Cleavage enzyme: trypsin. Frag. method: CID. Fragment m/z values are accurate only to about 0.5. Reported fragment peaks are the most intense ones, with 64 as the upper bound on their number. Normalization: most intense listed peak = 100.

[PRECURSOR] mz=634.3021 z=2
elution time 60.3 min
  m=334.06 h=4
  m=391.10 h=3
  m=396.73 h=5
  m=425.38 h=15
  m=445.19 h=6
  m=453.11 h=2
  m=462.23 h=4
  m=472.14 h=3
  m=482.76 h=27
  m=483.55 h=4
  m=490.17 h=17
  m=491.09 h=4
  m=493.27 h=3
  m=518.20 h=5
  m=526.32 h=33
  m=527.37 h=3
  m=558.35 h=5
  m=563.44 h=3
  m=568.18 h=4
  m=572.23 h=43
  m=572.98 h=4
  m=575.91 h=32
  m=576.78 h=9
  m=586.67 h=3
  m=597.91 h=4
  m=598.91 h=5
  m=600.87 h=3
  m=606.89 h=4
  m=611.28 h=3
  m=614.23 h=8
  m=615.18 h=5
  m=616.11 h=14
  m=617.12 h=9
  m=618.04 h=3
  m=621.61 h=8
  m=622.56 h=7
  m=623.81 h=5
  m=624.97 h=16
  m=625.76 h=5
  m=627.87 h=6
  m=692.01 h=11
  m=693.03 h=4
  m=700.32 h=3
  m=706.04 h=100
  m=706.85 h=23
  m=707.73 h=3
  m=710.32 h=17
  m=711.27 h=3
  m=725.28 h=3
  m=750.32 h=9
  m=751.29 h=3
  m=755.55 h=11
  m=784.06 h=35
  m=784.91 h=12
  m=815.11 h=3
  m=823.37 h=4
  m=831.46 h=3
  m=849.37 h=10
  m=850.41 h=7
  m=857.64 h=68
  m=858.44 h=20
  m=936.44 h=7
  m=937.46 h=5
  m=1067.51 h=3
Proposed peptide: LSDEIAADMFR (90%)
Modified residues: none | Theoretical neutral mass: 1266.5914 Da | Backbone bonds with an ion: 5 of 10 | Observed mass: 1266.590 Da
Annotated peaks: 445.19 -> b4, 453.11 -> y3, 558.35 -> b5, 568.18 -> y4, 611.28 -> b6-H2O, 700.32 -> b7, 710.32 -> y6, 711.27 -> y6 M+1, 823.37 -> y7, 1067.51 -> y9